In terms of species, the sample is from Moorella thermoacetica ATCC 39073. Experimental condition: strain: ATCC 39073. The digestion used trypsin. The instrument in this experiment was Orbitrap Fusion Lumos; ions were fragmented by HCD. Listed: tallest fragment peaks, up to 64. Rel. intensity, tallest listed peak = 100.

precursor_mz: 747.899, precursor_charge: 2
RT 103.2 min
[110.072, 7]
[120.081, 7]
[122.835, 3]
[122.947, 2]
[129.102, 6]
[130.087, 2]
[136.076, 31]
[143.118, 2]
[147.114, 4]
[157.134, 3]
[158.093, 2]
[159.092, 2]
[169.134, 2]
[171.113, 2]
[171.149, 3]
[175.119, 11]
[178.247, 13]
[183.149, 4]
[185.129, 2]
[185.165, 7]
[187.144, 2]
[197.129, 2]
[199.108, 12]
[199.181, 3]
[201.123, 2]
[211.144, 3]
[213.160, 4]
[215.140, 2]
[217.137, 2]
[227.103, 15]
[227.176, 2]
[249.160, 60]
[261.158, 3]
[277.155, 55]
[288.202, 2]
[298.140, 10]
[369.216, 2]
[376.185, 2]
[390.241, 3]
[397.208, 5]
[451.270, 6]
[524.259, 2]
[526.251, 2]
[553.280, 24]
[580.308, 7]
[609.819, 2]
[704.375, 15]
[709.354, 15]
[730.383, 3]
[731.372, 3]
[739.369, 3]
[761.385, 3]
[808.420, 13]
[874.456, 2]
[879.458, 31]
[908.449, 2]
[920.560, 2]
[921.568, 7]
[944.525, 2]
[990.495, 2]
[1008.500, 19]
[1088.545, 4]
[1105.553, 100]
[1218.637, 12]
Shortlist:
#1 YLLPEAVEEYIR, 0.99
PTMs: none
Formula: C70H107N15O21
Share of listed intensity explained: 77%
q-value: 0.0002
Residues the ladder does not order: Y1-L2
Annotated peaks: immonium Y (136.076), int AV-CO (143.118), y1-NH3 (158.093), int AV (171.113), y1 (175.119), int LP-CO (183.149), int PE-CO (199.108), int LL-CO (199.181), int LP (211.144), int PE (227.103), int LL (227.176), a2 (249.160), b2 (277.155), y2 (288.202), int PEA (298.140), b3 (390.241), int PEAV (397.208), y3 (451.270), int PEAVE (526.251), y9²⁺ (553.280), y4 (580.308), y10²⁺ (609.819), y5 (709.354), y6 (808.420), y7 (879.458), y8-H2O (990.495), y8 (1008.500), y9 (1105.553), y10 (1218.637)